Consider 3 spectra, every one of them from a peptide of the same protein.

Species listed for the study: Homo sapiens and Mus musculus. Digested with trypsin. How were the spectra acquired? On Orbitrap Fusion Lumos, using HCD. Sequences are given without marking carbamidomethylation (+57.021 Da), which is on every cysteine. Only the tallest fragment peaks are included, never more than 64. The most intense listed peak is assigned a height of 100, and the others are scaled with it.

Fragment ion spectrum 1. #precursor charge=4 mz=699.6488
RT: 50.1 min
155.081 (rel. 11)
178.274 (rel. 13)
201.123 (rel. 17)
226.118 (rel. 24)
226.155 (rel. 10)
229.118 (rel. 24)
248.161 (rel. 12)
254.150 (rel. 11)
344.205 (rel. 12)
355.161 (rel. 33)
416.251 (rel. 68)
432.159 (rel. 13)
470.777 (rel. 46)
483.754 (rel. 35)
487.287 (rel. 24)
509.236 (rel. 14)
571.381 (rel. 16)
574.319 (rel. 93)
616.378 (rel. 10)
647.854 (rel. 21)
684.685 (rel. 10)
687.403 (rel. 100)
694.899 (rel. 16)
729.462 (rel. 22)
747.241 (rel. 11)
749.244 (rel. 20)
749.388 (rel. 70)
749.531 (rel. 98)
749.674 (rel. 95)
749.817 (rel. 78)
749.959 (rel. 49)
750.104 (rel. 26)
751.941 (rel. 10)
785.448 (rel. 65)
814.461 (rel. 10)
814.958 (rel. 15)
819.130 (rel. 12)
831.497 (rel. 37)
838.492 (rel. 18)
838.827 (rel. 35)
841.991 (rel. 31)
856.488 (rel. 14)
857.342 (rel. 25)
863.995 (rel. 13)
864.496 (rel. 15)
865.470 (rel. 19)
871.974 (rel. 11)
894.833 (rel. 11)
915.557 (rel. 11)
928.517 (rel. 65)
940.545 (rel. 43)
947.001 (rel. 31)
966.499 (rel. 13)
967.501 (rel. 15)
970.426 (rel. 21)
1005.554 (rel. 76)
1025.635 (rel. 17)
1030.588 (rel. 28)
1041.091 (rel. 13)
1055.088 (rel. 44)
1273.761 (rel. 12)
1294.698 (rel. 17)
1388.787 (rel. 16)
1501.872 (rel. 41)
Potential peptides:
1. IDLTLLSRIPEHLPQEPGVLSAPATK: very high
Matched peaks:
155.081 (rel. 11) [internal-PG]
178.274 (rel. 13) [n/a]
201.123 (rel. 17) [a2]
226.118 (rel. 24) [internal-PQ]
226.155 (rel. 10) [n/a]
229.118 (rel. 24) [b2]
248.161 (rel. 12) [y2]
254.150 (rel. 11) [internal-PGV]
344.205 (rel. 12) [y7^2+]
355.161 (rel. 33) [internal-PQE]
416.251 (rel. 68) [y4]
432.159 (rel. 13) [n/a]
470.777 (rel. 46) [y10^2+]
483.754 (rel. 35) [n/a]
487.287 (rel. 24) [y5]
509.236 (rel. 14) [internal-PQEPG]
571.381 (rel. 16) [n/a]
574.319 (rel. 93) [y6]
616.378 (rel. 10) [n/a]
647.854 (rel. 21) [y13^2+]
684.685 (rel. 10) [n/a]
687.403 (rel. 100) [y7]
694.899 (rel. 16) [b12^2+]
729.462 (rel. 22) [n/a]
747.241 (rel. 11) [n/a]
749.244 (rel. 20) [n/a]
749.388 (rel. 70) [n/a]
749.531 (rel. 98) [n/a]
749.674 (rel. 95) [n/a]
749.817 (rel. 78) [n/a]
749.959 (rel. 49) [n/a]
750.104 (rel. 26) [n/a]
751.941 (rel. 10) [n/a]
785.448 (rel. 65) [n/a]
814.461 (rel. 10) [n/a]
814.958 (rel. 15) [n/a]
819.130 (rel. 12) [n/a]
831.497 (rel. 37) [n/a]
838.492 (rel. 18) [n/a]
838.827 (rel. 35) [n/a]
841.991 (rel. 31) [n/a]
856.488 (rel. 14) [y24^3+]
857.342 (rel. 25) [n/a]
863.995 (rel. 13) [b15^2+]
864.496 (rel. 15) [b15^2+ 13C]
865.470 (rel. 19) [n/a]
871.974 (rel. 11) [n/a]
894.833 (rel. 11) [y25^3+]
915.557 (rel. 11) [n/a]
928.517 (rel. 65) [b16^2+]
940.545 (rel. 43) [y10]
947.001 (rel. 31) [n/a]
966.499 (rel. 13) [n/a]
967.501 (rel. 15) [n/a]
970.426 (rel. 21) [n/a]
1005.554 (rel. 76) [b18^2+]
1025.635 (rel. 17) [b9]
1030.588 (rel. 28) [n/a]
1041.091 (rel. 13) [n/a]
1055.088 (rel. 44) [b19^2+]
1273.761 (rel. 12) [n/a]
1294.698 (rel. 17) [y13]
1388.787 (rel. 16) [b12]
1501.872 (rel. 41) [b13]

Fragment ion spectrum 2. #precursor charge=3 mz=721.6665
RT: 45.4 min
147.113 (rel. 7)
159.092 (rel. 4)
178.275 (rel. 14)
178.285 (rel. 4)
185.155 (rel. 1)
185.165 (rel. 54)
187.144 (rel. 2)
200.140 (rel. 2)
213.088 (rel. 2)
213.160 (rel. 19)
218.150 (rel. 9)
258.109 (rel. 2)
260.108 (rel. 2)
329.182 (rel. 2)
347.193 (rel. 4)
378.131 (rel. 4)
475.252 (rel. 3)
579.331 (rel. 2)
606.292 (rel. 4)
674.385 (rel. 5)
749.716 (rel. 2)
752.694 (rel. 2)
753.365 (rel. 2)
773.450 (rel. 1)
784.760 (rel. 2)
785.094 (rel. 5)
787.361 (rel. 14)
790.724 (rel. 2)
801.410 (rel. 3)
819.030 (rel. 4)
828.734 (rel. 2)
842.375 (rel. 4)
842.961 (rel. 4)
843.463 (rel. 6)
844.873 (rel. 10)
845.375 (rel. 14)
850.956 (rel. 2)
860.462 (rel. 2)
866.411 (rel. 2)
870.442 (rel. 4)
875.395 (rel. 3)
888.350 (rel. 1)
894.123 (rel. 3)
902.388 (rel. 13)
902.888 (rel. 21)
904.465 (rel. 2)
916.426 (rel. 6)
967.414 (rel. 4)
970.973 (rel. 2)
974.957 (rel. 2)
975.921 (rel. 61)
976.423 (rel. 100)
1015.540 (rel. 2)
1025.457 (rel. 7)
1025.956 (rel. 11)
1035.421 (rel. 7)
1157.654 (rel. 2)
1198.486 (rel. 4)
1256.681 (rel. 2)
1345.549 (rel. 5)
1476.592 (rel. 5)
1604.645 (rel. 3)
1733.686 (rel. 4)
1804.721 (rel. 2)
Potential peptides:
1. LVFDDMPRSADYFMQEAK: very high
Matched peaks:
147.113 (rel. 7) [y1]
159.092 (rel. 4) [n/a]
178.275 (rel. 14) [n/a]
178.285 (rel. 4) [n/a]
185.155 (rel. 1) [n/a]
185.165 (rel. 54) [a2]
187.144 (rel. 2) [n/a]
200.140 (rel. 2) [y2-H2O]
213.088 (rel. 2) [n/a]
213.160 (rel. 19) [b2]
218.150 (rel. 9) [y2]
258.109 (rel. 2) [internal-QE]
260.108 (rel. 2) [internal-MQ]
329.182 (rel. 2) [y3-H2O]
347.193 (rel. 4) [y3]
378.131 (rel. 4) [internal-FDD]
475.252 (rel. 3) [b4]
579.331 (rel. 2) [n/a]
606.292 (rel. 4) [y5]
674.385 (rel. 5) [n/a]
749.716 (rel. 2) [n/a]
752.694 (rel. 2) [n/a]
753.365 (rel. 2) [y6]
773.450 (rel. 1) [n/a]
784.760 (rel. 2) [n/a]
785.094 (rel. 5) [n/a]
787.361 (rel. 14) [y13^2+]
790.724 (rel. 2) [n/a]
801.410 (rel. 3) [n/a]
819.030 (rel. 4) [n/a]
828.734 (rel. 2) [n/a]
842.375 (rel. 4) [n/a]
842.961 (rel. 4) [n/a]
843.463 (rel. 6) [n/a]
844.873 (rel. 10) [b14^2+]
845.375 (rel. 14) [b14^2+ 13C]
850.956 (rel. 2) [n/a]
860.462 (rel. 2) [n/a]
866.411 (rel. 2) [n/a]
870.442 (rel. 4) [n/a]
875.395 (rel. 3) [n/a]
888.350 (rel. 1) [n/a]
894.123 (rel. 3) [n/a]
902.388 (rel. 13) [y15^2+]
902.888 (rel. 21) [y15^2+ 13C]
904.465 (rel. 2) [n/a]
916.426 (rel. 6) [y7]
967.414 (rel. 4) [y16-NH3^2+]
970.973 (rel. 2) [n/a]
974.957 (rel. 2) [n/a]
975.921 (rel. 61) [y16^2+]
976.423 (rel. 100) [y16^2+ 13C]
1015.540 (rel. 2) [n/a]
1025.457 (rel. 7) [y17^2+]
1025.956 (rel. 11) [y17^2+ 13C]
1035.421 (rel. 7) [n/a]
1157.654 (rel. 2) [n/a]
1198.486 (rel. 4) [n/a]
1256.681 (rel. 2) [n/a]
1345.549 (rel. 5) [n/a]
1476.592 (rel. 5) [n/a]
1604.645 (rel. 3) [n/a]
1733.686 (rel. 4) [n/a]
1804.721 (rel. 2) [n/a]

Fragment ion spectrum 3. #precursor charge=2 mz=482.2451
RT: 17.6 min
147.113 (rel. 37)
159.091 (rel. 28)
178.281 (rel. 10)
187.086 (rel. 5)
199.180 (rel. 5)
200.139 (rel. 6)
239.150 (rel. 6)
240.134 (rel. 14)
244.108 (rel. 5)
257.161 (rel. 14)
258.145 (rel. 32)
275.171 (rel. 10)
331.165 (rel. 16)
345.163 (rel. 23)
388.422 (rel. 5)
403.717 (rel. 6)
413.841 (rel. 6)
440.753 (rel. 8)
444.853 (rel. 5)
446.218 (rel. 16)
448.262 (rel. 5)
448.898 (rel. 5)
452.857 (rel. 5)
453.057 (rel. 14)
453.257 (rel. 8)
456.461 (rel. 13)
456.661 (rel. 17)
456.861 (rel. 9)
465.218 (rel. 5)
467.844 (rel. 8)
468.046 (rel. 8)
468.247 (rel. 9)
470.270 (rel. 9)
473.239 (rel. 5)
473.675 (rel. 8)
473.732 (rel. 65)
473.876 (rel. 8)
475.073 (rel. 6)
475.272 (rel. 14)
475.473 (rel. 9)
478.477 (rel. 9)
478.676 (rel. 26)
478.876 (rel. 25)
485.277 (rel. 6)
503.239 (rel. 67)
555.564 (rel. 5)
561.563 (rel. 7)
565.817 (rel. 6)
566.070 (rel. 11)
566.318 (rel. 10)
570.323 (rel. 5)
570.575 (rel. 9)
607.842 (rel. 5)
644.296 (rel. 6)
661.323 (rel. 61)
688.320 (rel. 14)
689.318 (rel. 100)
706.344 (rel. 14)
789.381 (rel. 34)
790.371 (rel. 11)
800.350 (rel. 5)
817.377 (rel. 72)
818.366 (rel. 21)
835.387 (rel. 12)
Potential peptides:
1. RGTMGWQK: very high
Matched peaks:
147.113 (rel. 37) [y1]
159.091 (rel. 28) [immonium W]
178.281 (rel. 10) [n/a]
187.086 (rel. 5) [n/a]
199.180 (rel. 5) [n/a]
200.139 (rel. 6) [n/a]
239.150 (rel. 6) [n/a]
240.134 (rel. 14) [n/a]
244.108 (rel. 5) [internal-GW]
257.161 (rel. 14) [y2-H2O]
258.145 (rel. 32) [y2-NH3]
275.171 (rel. 10) [y2]
331.165 (rel. 16) [n/a]
345.163 (rel. 23) [b6^2+]
388.422 (rel. 5) [n/a]
403.717 (rel. 6) [n/a]
413.841 (rel. 6) [n/a]
440.753 (rel. 8) [n/a]
444.853 (rel. 5) [n/a]
446.218 (rel. 16) [b4]
448.262 (rel. 5) [n/a]
448.898 (rel. 5) [n/a]
452.857 (rel. 5) [n/a]
453.057 (rel. 14) [n/a]
453.257 (rel. 8) [n/a]
456.461 (rel. 13) [n/a]
456.661 (rel. 17) [n/a]
456.861 (rel. 9) [n/a]
465.218 (rel. 5) [n/a]
467.844 (rel. 8) [n/a]
468.046 (rel. 8) [n/a]
468.247 (rel. 9) [n/a]
470.270 (rel. 9) [n/a]
473.239 (rel. 5) [precursor-H2O^2+]
473.675 (rel. 8) [n/a]
473.732 (rel. 65) [precursor-NH3^2+]
473.876 (rel. 8) [n/a]
475.073 (rel. 6) [n/a]
475.272 (rel. 14) [n/a]
475.473 (rel. 9) [n/a]
478.477 (rel. 9) [n/a]
478.676 (rel. 26) [n/a]
478.876 (rel. 25) [n/a]
485.277 (rel. 6) [n/a]
503.239 (rel. 67) [b5]
555.564 (rel. 5) [n/a]
561.563 (rel. 7) [n/a]
565.817 (rel. 6) [n/a]
566.070 (rel. 11) [n/a]
566.318 (rel. 10) [n/a]
570.323 (rel. 5) [n/a]
570.575 (rel. 9) [n/a]
607.842 (rel. 5) [n/a]
644.296 (rel. 6) [n/a]
661.323 (rel. 61) [a6]
688.320 (rel. 14) [n/a]
689.318 (rel. 100) [b6]
706.344 (rel. 14) [n/a]
789.381 (rel. 34) [a7]
790.371 (rel. 11) [n/a]
800.350 (rel. 5) [b7-NH3]
817.377 (rel. 72) [b7]
818.366 (rel. 21) [n/a]
835.387 (rel. 12) [n/a]

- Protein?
  AF4/FMR2 family member 3 (AFF3, P51826, Homo sapiens).

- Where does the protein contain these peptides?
  RGTMGWQK (143-150), IDLTLLSRIPEHLPQEPGVLSAPATK (770-795), LVFDDMPRSADYFMQEAK (968-985).

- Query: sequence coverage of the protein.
  Coverage = 52/1226 residues = 4%.